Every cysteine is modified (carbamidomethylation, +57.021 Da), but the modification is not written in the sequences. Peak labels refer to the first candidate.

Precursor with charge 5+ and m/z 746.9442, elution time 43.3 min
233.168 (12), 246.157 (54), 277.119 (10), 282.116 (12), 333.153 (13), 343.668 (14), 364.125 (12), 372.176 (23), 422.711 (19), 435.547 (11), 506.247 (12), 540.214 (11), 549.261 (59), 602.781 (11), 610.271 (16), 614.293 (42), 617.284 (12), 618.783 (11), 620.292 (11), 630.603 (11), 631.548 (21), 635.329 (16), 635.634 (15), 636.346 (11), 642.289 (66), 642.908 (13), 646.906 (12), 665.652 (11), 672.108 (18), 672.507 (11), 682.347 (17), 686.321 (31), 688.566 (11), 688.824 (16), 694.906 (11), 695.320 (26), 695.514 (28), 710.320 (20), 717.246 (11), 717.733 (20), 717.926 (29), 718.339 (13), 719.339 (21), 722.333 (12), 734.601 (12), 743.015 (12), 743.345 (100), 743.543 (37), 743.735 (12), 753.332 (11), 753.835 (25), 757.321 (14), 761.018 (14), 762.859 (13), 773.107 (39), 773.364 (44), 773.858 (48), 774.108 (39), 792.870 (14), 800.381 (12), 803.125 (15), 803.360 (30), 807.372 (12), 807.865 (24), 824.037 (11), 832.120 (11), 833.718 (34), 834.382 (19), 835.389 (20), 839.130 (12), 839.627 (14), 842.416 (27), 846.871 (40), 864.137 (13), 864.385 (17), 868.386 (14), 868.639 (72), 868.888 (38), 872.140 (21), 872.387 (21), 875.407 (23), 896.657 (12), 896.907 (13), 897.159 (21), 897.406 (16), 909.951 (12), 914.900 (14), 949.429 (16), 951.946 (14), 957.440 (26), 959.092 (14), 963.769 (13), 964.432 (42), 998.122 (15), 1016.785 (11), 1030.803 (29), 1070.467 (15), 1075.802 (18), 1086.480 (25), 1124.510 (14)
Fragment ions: 246.16 [y2 +AR], 549.26 [y5 +STD], 686.32 [y6 +H], 343.67 [y6 2+], 743.35 [y7 +G], 372.18 [y7 2+], 842.42 [y8 +V], 957.44 [y9 +D], 1086.48 [y10 +E], 617.28 [y11 2+ +F], 914.90 [y17 2+], 610.27 [y17 3+], 803.36 [y22 3+], 998.12 [y28 3+], 642.29 [b5], 951.95 [b17 2+], 963.77 [b26 3+], 773.36 [y15-H2O 2+], 835.39 [b8-H2O], 964.43 [b9-H2O], 233.17 [a2], 614.29 [a5], 743.54 [precursor-NH3 5+]
Proposed peptides:
1. FLDEHPGGEEVLKEQHGKDATSAFEDVGHSTDAR with a sodium ion in place of a proton (+21.982 Da); the site is not settled	possible, 40%

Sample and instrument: Origin (species): Adineta vaga. Digested with trypsin. Spectra were acquired on timsTOF Pro.